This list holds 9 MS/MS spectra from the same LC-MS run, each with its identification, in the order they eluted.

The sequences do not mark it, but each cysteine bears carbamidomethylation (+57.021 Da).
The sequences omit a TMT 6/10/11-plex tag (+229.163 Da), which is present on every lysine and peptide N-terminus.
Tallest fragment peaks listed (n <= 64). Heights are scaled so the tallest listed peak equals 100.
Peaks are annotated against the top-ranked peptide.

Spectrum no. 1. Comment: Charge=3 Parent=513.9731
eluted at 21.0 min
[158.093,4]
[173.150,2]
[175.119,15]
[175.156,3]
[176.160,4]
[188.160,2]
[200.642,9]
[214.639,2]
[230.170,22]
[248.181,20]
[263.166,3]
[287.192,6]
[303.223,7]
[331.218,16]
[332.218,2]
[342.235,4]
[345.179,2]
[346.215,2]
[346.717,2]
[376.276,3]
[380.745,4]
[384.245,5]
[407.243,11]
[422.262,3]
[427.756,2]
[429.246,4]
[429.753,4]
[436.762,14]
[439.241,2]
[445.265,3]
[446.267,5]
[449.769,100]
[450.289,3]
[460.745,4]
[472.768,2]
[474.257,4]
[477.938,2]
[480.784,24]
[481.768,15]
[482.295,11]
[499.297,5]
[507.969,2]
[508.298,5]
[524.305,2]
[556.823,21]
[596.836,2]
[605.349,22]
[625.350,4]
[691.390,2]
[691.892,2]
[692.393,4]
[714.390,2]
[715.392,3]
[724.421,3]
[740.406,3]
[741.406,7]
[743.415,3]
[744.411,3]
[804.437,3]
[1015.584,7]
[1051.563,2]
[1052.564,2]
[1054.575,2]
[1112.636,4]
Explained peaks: 175.12 [y1 +R] | 1015.58 [y8] | 508.30 [y8 2+] | 1112.64 [y9 +P] | 556.82 [y9 2+] | 605.35 [y10 2+ +P] | 331.22 [b1 +T] | 158.09 [y1-NH3] | 596.84 [y10-NH3 2+] | 303.22 [a1] | 507.97 [precursor-H2O 3+] | 230.17 [tag ion]
Candidate sequences:
1. TPPPSQGKGGR (90%)
Molecular formula: C61[13C]8H116N18[15N]2O19; Precursor error: +2.6 ppm; Organism: Mus musculus; Residues whose order the peaks leave open: P4-G10

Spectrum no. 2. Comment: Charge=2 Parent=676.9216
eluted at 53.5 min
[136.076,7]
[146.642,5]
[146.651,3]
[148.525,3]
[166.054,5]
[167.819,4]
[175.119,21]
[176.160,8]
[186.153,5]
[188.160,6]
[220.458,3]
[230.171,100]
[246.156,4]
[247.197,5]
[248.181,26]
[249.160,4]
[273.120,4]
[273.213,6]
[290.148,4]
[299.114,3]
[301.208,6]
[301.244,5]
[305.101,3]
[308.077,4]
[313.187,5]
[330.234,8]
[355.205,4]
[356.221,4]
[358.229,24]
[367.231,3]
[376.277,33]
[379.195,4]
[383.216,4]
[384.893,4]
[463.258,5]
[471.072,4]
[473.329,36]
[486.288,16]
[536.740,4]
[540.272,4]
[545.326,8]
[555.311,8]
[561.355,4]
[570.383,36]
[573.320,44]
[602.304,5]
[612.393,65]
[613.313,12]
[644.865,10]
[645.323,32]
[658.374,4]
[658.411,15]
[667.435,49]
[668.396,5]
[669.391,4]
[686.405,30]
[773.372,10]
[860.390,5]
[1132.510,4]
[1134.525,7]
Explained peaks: 376.28 [y1 +K] | 473.33 [y2 +P] | 570.38 [y3 +P] | 667.44 [y4 +P] | 358.23 [b1 +Q] | 486.29 [b2 +Q] | 573.32 [b3 +S] | 686.41 [b4 +L] | 555.31 [b3-H2O] | 330.23 [a1] | 545.33 [a3] | 658.41 [a4] | 230.17 [tag ion]
Candidate sequences:
1. QQSLPPPK (99%)
Molecular formula: C56[13C]8H107N13[15N]2O16; Precursor error: +4.2 ppm; Organism: Mus musculus; Residues whose order the peaks leave open: none

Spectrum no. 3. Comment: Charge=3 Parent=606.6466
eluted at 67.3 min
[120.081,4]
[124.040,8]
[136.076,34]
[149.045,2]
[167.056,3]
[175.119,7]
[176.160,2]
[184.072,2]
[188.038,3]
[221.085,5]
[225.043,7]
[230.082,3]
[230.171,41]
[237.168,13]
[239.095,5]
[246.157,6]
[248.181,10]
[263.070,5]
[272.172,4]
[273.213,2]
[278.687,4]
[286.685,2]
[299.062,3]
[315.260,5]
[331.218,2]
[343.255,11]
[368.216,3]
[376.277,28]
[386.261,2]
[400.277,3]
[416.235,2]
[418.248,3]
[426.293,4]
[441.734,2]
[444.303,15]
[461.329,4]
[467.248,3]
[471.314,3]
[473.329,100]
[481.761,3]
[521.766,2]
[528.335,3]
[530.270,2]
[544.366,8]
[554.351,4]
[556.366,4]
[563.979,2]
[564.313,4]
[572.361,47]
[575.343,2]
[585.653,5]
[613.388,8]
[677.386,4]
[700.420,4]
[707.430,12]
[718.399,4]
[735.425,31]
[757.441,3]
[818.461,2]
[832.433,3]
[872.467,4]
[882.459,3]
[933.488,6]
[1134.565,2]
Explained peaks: 376.28 [y1 +K] | 473.33 [y2 +P] | 237.17 [y2 2+] | 677.39 [y4 +GM[+15.9949]] | 343.26 [b1 +L] | 444.30 [b2 +T] | 572.36 [b3 +Q] | 735.43 [b4 +Y] | 882.46 [b5 +M[+15.9949]] | 556.37 [y3-CH4SO] | 613.39 [y4-CH4SO] | 700.42 [y5-CH4SO] | 757.44 [y6-CH4SO] | 872.47 [y7-CH4SO] | 426.29 [b2-H2O] | 554.35 [b3-H2O] | 718.40 [b4-NH3] | 818.46 [b5-CH4SO] | 933.49 [b6-CH4SO] | 1134.57 [b9-CH4SO] | 315.26 [a1] | 544.37 [a3] | 707.43 [a4] | 263.07 [int(M[+15.9949]D)] | 136.08 [Y immonium] | 230.17 [tag ion]
Candidate sequences:
1. LTQYM[+15.9949]DGSGM[+15.9949]PK (99%)
Molecular formula: C72[13C]8H130N16[15N]2O25S2; Precursor error: +4.1 ppm; Organism: Mus musculus; Residues whose order the peaks leave open: D6-S8, G9-M10

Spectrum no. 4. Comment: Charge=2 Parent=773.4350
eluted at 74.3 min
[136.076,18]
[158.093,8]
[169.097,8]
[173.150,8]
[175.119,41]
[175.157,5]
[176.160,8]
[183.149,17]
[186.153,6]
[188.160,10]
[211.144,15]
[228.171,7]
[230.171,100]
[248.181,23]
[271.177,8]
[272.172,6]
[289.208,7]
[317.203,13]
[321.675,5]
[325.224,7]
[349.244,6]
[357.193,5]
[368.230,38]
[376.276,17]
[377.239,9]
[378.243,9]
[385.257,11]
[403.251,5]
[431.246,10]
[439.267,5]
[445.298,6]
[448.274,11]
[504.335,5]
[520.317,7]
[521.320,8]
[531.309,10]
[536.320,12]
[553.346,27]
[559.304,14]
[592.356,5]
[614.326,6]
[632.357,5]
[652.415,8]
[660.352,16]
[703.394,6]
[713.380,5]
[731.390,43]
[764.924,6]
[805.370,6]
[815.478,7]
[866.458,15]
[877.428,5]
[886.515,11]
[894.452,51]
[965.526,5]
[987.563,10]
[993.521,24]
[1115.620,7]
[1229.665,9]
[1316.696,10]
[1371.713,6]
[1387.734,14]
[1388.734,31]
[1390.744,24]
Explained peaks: 175.12 [y1 +R] | 385.26 [y3 +PL] | 553.35 [y5 +PA] | 652.42 [y6 +V] | 815.48 [y7 +Y] | 886.52 [y8 +A] | 987.56 [y9 +T] | 1115.62 [y10 +Q] | 1229.67 [y11 +N] | 317.20 [b1 +S] | 431.25 [b2 +N] | 559.30 [b3 +Q] | 660.35 [b4 +T] | 731.39 [b5 +A] | 894.45 [b6 +Y] | 993.52 [b7 +V] | 158.09 [y1-NH3] | 271.18 [y2-NH3] | 368.23 [y3-NH3] | 439.27 [y4-NH3] | 536.32 [y5-NH3] | 713.38 [b5-H2O] | 877.43 [b6-NH3] | 289.21 [a1] | 403.25 [a2] | 531.31 [a3] | 632.36 [a4] | 703.39 [a5] | 866.46 [a6] | 965.53 [a7] | 764.92 [precursor-NH3 2+] | 169.10 [int(PA)] | 183.15 [int(PL-CO)] | 211.14 [int(PL)] | 136.08 [Y immonium] | 230.17 [tag ion]
Candidate sequences:
1. SNQTAYVPAPLR (99%)
Molecular formula: C66[13C]4H113N18[15N]O20; Precursor error: +2.6 ppm; Organism: Mus musculus; Residues whose order the peaks leave open: P8-A9, P10-L11

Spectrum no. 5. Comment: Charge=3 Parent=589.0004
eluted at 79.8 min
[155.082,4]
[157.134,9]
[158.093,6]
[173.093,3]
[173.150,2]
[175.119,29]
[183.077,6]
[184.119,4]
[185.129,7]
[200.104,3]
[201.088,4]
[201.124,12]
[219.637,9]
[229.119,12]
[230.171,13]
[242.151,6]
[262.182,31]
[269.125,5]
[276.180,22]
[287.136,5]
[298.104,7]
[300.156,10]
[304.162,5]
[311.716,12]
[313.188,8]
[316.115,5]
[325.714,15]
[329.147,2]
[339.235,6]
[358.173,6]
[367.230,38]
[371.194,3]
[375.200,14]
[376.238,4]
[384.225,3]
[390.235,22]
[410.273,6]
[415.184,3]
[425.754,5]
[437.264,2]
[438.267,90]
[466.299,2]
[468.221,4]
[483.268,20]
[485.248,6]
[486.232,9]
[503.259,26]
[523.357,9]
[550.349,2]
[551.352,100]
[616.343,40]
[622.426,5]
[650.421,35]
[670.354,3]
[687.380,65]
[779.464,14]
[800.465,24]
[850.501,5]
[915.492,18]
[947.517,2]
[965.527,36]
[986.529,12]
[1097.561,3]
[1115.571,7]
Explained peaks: 175.12 [y1 +R] | 304.16 [y2 +E] | 375.20 [y3 +A] | 503.26 [y4 +Q] | 616.34 [y5 +I] | 687.38 [y6 +A] | 800.47 [y7 +I] | 915.49 [y8 +D] | 986.53 [y9 +A] | 1115.57 [y10 +E] | 367.23 [b1 +H] | 184.12 [b1 2+] | 438.27 [b2 +A] | 219.64 [b2 2+] | 551.35 [b3 +L] | 276.18 [b3 2+] | 650.42 [b4 +V] | 325.71 [b4 2+] | 779.46 [b5 +E] | 390.24 [b5 2+] | 850.50 [b6 +A] | 425.75 [b6 2+] | 965.53 [b7 +D] | 483.27 [b7 2+] | 158.09 [y1-NH3] | 287.14 [y2-NH3] | 358.17 [y3-NH3] | 485.25 [y4-H2O] | 486.23 [y4-NH3] | 670.35 [y6-NH3] | 1097.56 [y10-H2O] | 947.52 [b7-H2O] | 339.24 [a1] | 410.27 [a2] | 523.36 [a3] | 622.43 [a4] | 157.13 [int(AL-CO)] | 173.09 [int(EA-CO)] | 183.08 [int(EA-H2O)] | 185.13 [int(AL)] | 200.10 [int(QA)] | 201.09 [int(EA)] | 201.12 [int(VE-CO)] | 229.12 [int(VE)] | 242.15 [int(IQ)] | 298.10 [int(EAD-H2O)] | 300.16 [int(VEA)] | 313.19 [int(AIQ)] | 316.12 [int(EAD)] | 329.15 [int(QAE)] | 371.19 [int(ADIA)] | 384.23 [int(AIQA)] | 415.18 [int(VEAD)] | 230.17 [tag ion]
Candidate sequences:
1. HALVEADIAIQAER (99%)
Molecular formula: C74[13C]4H130N21[15N]O24; Precursor error: +3.4 ppm; Organism: Mus musculus; Residues whose order the peaks leave open: none

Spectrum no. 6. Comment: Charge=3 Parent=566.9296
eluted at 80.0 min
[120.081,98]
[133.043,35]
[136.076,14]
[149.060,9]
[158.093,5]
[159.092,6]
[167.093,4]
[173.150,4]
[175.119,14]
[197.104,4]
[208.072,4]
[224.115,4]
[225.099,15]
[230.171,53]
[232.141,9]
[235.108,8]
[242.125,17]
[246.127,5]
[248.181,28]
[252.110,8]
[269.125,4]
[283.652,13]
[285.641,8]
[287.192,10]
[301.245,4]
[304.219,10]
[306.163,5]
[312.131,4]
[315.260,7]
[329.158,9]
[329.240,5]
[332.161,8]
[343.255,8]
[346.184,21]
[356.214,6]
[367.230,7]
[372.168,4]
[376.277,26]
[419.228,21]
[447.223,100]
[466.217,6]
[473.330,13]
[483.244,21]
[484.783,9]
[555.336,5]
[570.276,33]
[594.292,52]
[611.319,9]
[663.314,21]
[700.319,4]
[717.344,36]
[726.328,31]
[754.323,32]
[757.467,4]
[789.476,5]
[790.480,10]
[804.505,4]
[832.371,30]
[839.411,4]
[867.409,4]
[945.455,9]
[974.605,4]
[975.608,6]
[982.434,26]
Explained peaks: 175.12 [y1 +R] | 232.14 [y2 +G] | 346.18 [y3 +N] | 483.24 [y4 +H] | 242.13 [y4 2+] | 570.28 [y5 +S] | 285.64 [y5 2+] | 717.34 [y6 +F] | 832.37 [y7 +D] | 945.46 [y8 +L] | 287.19 [b1 +G] | 447.22 [b2 +C] | 594.29 [b3 +F] | 754.32 [b4 +C] | 867.41 [b5 +L] | 982.43 [b6 +D] | 158.09 [y1-NH3] | 329.16 [y3-NH3] | 466.22 [y4-NH3] | 700.32 [y6-NH3] | 419.23 [a2] | 726.33 [a4] | 839.41 [a5] | 197.10 [int(SH-CO)] | 224.12 [int(HN-CO)] | 225.10 [int(SH)] | 235.11 [int(FS)] | 252.11 [int(HN)] | 372.17 [int(FSH)] | 120.08 [F immonium] | 133.04 [C(cam) immonium] | 230.17 [tag ion]
Candidate sequences:
1. GCFCLDFSHNGR (99%)
Molecular formula: C69[13C]4H108N21[15N]O21S2; Precursor error: +3.8 ppm; Organism: Mus musculus; Residues whose order the peaks leave open: none

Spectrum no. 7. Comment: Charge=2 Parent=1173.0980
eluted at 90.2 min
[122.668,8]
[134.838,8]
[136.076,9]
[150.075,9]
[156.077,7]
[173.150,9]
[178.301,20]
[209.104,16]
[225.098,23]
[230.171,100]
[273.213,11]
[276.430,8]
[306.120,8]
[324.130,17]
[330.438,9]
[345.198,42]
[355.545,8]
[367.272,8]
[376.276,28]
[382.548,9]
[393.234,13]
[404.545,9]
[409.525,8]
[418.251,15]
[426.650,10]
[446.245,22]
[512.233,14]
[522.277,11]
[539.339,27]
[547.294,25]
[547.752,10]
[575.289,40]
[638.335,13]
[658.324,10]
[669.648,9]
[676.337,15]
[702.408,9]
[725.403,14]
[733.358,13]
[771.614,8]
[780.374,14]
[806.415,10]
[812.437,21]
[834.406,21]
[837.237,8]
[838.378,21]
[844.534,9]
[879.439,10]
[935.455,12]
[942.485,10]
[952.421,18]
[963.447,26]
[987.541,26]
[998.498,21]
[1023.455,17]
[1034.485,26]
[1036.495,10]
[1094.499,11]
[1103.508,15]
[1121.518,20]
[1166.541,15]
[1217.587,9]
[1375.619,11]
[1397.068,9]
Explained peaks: 376.28 [y1 +K] | 539.34 [y2 +Y] | 725.40 [y4 +GE] | 812.44 [y5 +S] | 998.50 [y7 +GE] | 345.20 [b1 +D] | 446.25 [b2 +T] | 575.29 [b3 +E] | 676.34 [b4 +T] | 733.36 [b5 +G] | 834.41 [b6 +T] | 963.45 [b7 +E] | 1034.49 [b8 +A] | 1121.52 [b9 +S] | 658.32 [b4-H2O] | 1103.51 [b9-H2O] | 418.25 [a2] | 547.29 [a3] | 806.42 [a6] | 935.46 [a7] | 136.08 [Y immonium] | 230.17 [tag ion]
Candidate sequences:
1. DTETGTEASILGESGEYK (99%)
Molecular formula: C94[13C]8H163N21[15N]2O39; Precursor error: +5.4 ppm; Organism: Mus musculus; Residues whose order the peaks leave open: G12-E13, G15-E16
Likely also present: YEGSGDGGAAAQSLYIANHAY/2 at m/z 1172.56, with 522.28 [b2] | 838.38 [b6] | 952.42 [b8] | 1023.46 [b9] | 1094.50 [b10]

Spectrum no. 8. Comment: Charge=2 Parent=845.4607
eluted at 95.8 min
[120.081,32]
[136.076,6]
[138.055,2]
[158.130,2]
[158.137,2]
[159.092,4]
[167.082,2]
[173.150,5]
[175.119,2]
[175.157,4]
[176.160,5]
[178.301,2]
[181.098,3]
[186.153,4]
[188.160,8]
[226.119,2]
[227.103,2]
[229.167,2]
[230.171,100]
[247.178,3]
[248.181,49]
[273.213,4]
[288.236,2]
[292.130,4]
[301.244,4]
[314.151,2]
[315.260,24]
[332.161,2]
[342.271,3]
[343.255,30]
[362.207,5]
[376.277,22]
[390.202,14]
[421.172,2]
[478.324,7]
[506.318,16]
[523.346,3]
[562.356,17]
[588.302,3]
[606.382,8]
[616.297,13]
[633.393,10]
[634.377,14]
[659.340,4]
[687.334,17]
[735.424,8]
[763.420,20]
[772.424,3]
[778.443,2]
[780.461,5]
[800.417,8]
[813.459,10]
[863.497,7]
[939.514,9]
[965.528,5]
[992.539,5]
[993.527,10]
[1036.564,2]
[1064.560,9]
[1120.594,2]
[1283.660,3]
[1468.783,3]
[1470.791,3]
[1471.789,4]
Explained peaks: 376.28 [y1 +K] | 562.36 [y2 +W] | 633.39 [y3 +A] | 780.46 [y4 +F] | 343.26 [b1 +L] | 506.32 [b2 +Y] | 634.38 [b3 +Q] | 763.42 [b4 +E] | 863.50 [y5-CH4SO] | 992.54 [y6-CH4SO] | 1120.59 [y7-CH4SO] | 1283.66 [y8-CH4SO] | 993.53 [b6-CH4SO] | 1064.56 [b7-CH4SO] | 315.26 [a1] | 478.32 [a2] | 606.38 [a3] | 735.42 [a4] | 813.46 [precursor-CH4SO 2+] | 421.17 [int(YQE)] | 120.08 [F immonium] | 136.08 [Y immonium] | 159.09 [W immonium] | 230.17 [tag ion]
Candidate sequences:
1. LYQEM[+15.9949]FAWK (99%)
Molecular formula: C75[13C]8H122N14[15N]2O19S; Precursor error: +3.9 ppm; Organism: Mus musculus; Residues whose order the peaks leave open: none

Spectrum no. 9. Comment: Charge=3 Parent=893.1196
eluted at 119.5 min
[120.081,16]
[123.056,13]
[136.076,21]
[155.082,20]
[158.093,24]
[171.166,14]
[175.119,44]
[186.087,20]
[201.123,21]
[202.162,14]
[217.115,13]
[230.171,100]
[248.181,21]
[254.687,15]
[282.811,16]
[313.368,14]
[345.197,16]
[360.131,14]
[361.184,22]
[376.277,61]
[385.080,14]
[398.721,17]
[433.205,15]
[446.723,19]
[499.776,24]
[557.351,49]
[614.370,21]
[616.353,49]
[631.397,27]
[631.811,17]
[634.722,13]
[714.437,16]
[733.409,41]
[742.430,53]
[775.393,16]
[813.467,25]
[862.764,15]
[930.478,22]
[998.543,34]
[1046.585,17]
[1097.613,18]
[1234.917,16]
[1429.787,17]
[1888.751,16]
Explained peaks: 175.12 [y1 +R] | 361.18 [y3 +GE] | 930.48 [y8] | 345.20 [b1 +D] | 557.35 [b3 +VL] | 614.37 [b4 +G] | 742.43 [b5 +Q] | 813.47 [b6 +A] | 998.54 [b8 +QG] | 1097.61 [b9 +V] | 158.09 [y1-NH3] | 714.44 [a5] | 120.08 [F immonium] | 230.17 [tag ion]
Candidate sequences:
1. DVLGQAQGVLFDCDGVLWNGER (90%)
Molecular formula: C114[13C]4H182N31[15N]O37S; Precursor error: +7.5 ppm; Organism: Mus musculus; Residues whose order the peaks leave open: V2-L3, Q7-G8, L10-D14, G15-N19, G20-E21

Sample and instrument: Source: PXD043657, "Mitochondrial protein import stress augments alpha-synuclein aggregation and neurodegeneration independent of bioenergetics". Material from Mus musculus was analysed. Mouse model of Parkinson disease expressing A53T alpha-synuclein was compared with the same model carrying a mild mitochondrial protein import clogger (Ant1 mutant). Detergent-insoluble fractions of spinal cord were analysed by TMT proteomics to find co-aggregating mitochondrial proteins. The sample: material: spinal cord, Triton X-100 insoluble fraction; extract: 0.5% Triton X-100 insoluble fraction. Cleavage enzyme: trypsin. Spectrometer: Orbitrap Fusion Lumos.